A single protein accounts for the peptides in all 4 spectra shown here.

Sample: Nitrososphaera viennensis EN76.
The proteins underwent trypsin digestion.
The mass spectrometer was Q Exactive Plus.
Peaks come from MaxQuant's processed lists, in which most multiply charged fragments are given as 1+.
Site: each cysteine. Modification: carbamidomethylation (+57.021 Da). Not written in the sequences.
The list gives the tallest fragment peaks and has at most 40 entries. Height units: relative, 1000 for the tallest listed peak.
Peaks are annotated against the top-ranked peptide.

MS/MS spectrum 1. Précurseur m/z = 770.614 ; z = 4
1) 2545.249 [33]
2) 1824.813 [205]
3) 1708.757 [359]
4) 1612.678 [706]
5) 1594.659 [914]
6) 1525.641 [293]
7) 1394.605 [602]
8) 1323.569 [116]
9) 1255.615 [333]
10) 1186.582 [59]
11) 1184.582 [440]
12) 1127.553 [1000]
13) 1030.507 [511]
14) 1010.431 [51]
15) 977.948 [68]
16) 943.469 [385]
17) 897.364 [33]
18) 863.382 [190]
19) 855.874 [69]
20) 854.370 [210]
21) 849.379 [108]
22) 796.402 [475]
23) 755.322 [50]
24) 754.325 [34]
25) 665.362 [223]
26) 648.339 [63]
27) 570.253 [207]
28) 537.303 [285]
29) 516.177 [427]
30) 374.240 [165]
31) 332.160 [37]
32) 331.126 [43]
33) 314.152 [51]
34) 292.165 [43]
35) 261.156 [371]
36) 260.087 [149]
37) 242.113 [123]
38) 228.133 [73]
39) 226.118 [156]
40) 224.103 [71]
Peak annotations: 224.103 = GPS-H2O internal | 226.118 = QP internal | 228.133 = LN internal | 242.113 = GPS internal | 261.156 = y(2) | 292.165 = b(2) | 314.152 = PSF-H2O internal | 332.160 = PSF internal | 374.240 = y(3) | 537.303 = y(4) | 570.253 = b(4) | 648.339 = y(5)-NH3 | 665.362 = y(5) | 754.325 = b(12)-H2O++ | 796.402 = y(6) | 854.370 = b(14)-H2O++ | 863.382 = b(14)++ | 943.469 = y(7) | 1030.507 = y(8) | 1127.553 = y(9) | 1184.582 = y(10) | 1255.615 = y(11) | 1323.569 = b(10) | 1394.605 = b(11) | 1525.641 = b(12) | 1594.659 = b(13)-H2O | 1612.678 = b(13) | 1824.813 = b(15)
Peptide: KYYDQPFEHDAMSIVAGPSFMQYLNK, probability 0.99

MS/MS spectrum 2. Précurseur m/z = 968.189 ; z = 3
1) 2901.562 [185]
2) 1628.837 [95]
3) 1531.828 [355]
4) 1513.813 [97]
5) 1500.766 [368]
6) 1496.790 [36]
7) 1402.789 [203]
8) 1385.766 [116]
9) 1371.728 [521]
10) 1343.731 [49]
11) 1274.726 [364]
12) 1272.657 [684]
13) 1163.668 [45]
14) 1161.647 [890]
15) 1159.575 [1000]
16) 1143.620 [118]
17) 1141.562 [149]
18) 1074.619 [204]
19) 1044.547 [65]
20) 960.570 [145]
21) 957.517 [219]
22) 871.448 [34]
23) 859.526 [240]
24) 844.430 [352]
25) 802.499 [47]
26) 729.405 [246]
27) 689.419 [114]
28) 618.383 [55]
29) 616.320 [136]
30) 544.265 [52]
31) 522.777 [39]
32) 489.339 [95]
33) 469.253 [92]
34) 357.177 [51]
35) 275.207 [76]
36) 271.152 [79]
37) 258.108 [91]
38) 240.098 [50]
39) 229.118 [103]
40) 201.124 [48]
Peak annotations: 201.124 = LS internal | 229.118 = ID internal | 240.098 = EQ-H2O internal | 258.108 = EQ internal | 271.152 = b(2) | 275.207 = y(2) | 357.177 = VEQ internal | 469.253 = b(4) | 489.339 = y(4) | 522.777 = b(9)++ | 616.320 = b(5) | 618.383 = y(5) | 689.419 = y(6) | 729.405 = b(6) | 802.499 = y(7) | 844.430 = b(7) | 859.526 = y(8) | 957.517 = b(8) | 960.570 = y(9) | 1044.547 = b(9) | 1074.619 = y(10) | 1141.562 = b(10)-H2O | 1159.575 = b(10) | 1161.647 = y(11) | 1272.657 = b(11) | 1274.726 = y(12) | 1343.731 = a(12) | 1371.728 = b(12) | 1385.766 = y(13)-NH3 | 1402.789 = y(13) | 1500.766 = b(13) | 1513.813 = y(14)-H2O | 1531.828 = y(14) | 1628.837 = b(14)
Peptide: RNPTFIDLSDLVEQISNTGLAETLKK, probability 0.99

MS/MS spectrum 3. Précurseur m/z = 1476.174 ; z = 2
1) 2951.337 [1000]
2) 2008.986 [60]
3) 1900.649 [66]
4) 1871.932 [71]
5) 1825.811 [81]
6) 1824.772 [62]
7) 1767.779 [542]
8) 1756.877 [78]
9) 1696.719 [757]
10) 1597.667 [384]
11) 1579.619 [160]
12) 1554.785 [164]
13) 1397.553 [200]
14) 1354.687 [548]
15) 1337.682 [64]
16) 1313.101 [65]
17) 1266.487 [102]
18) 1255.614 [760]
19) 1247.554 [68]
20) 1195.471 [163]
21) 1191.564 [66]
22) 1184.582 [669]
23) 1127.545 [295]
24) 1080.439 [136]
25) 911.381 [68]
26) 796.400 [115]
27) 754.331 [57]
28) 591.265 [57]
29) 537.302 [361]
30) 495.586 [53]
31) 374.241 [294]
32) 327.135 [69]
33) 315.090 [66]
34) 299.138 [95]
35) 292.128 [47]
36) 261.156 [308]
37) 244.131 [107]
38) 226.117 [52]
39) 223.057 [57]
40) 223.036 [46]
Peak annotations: 226.117 = QP internal | 244.131 = y(2)-NH3 | 261.156 = y(2) | 292.128 = QY internal | 299.138 = a(2) | 327.135 = b(2) | 374.241 = y(3) | 537.302 = y(4) | 796.400 = y(6) | 1080.439 = b(8) | 1127.545 = y(9) | 1184.582 = y(10) | 1191.564 = y(21)++ | 1195.471 = b(9) | 1255.614 = y(11) | 1266.487 = b(10) | 1313.101 = y(23)++ | 1337.682 = y(12)-NH3 | 1354.687 = y(12) | 1397.553 = b(11) | 1554.785 = y(14) | 1597.667 = b(13) | 1696.719 = b(14) | 1756.877 = y(16) | 1767.779 = b(15) | 1824.772 = b(16) | 1871.932 = y(17) | 2008.986 = y(18) | 2951.337 = precursor
Peptide: YYDQPFEHDAMSIVAGPSFMQYLNK, probability 0.99

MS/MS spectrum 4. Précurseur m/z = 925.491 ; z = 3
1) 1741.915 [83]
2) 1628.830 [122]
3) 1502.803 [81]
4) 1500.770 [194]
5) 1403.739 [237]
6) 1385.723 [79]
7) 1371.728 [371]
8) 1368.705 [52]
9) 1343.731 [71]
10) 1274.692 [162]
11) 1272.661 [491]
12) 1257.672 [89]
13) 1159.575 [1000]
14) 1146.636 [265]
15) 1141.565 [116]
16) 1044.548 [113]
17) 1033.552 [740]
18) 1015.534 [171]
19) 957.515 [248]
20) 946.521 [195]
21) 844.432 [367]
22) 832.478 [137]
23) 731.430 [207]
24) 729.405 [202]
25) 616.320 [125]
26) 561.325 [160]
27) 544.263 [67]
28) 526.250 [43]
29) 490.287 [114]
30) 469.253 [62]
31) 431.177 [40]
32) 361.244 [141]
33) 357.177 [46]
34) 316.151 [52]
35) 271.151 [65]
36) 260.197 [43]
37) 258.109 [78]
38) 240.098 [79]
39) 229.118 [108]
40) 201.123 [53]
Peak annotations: 201.123 = LS internal | 229.118 = ID internal | 240.098 = EQ-H2O internal | 258.109 = EQ internal | 260.197 = y(2) | 271.151 = b(2) | 316.151 = DLS internal | 357.177 = VEQ internal | 361.244 = y(3) | 431.177 = DLSD internal | 469.253 = b(4) | 490.287 = y(4) | 561.325 = y(5) | 616.320 = b(5) | 729.405 = b(6) | 731.430 = y(7) | 832.478 = y(8) | 844.432 = b(7) | 946.521 = y(9) | 957.515 = b(8) | 1015.534 = y(10)-H2O | 1033.552 = y(10) | 1044.548 = b(9) | 1141.565 = b(10)-H2O | 1146.636 = y(11) | 1159.575 = b(10) | 1257.672 = y(12)-NH3 | 1272.661 = b(11) | 1274.692 = y(12) | 1343.731 = a(12) | 1371.728 = b(12) | 1385.723 = y(13)-H2O | 1403.739 = y(13) | 1500.770 = b(13) | 1502.803 = y(14) | 1628.830 = b(14) | 1741.915 = b(15)
Peptide: RNPTFIDLSDLVEQISNTGLAETLK, probability 0.99

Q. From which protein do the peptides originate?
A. Uncharacterized protein (NVIE_019900, A0A060HRU0).

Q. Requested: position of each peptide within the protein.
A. RNPTFIDLSDLVEQISNTGLAETLK (9-33), RNPTFIDLSDLVEQISNTGLAETLKK (9-34), KYYDQPFEHDAMSIVAGPSFMQYLNK (34-59), YYDQPFEHDAMSIVAGPSFMQYLNK (35-59).

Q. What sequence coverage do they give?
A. Residue count: 51 covered of 97 total (53%).